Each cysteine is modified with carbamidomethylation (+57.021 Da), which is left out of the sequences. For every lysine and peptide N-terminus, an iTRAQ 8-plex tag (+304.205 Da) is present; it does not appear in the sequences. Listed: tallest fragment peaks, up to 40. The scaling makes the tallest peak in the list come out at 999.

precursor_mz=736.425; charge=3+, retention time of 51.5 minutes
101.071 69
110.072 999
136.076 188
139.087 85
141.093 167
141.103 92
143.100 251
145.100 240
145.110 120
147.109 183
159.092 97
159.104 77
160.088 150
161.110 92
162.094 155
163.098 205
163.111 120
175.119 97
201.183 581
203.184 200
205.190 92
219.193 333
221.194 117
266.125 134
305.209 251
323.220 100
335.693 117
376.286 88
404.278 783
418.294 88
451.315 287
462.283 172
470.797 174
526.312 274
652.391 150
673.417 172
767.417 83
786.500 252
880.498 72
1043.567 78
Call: VPTAIHQLYLDSNK 0.99
Molecular formula: C86[13C]14H163N25[15N]2O28
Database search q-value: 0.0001
Source protein: Prolargin (PRELP, P51888)
Location: 240-253
Species: Homo sapiens
Residues the ladder does not order: P2-A4, S12-N13
Assigned peaks: 101.071 = immonium Q, 110.072 = immonium H, 136.076 = immonium Y, 266.125 = int. HQ, 305.209 = cleaved tag, 376.286 = a1, 404.278 = b1, 451.315 = y1, 462.283 = b6 2+, 526.312 = b7 2+, 652.391 = y3, 673.417 = b4, 767.417 = y4, 786.500 = b5, 880.498 = y5, 1043.567 = y6

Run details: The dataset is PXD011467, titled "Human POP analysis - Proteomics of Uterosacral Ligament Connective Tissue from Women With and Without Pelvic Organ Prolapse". Sample species: Homo sapiens. Sample details: material: uterosacral ligament connective tissue. Enzyme: trypsin. Mass spectrometer: Q Exactive.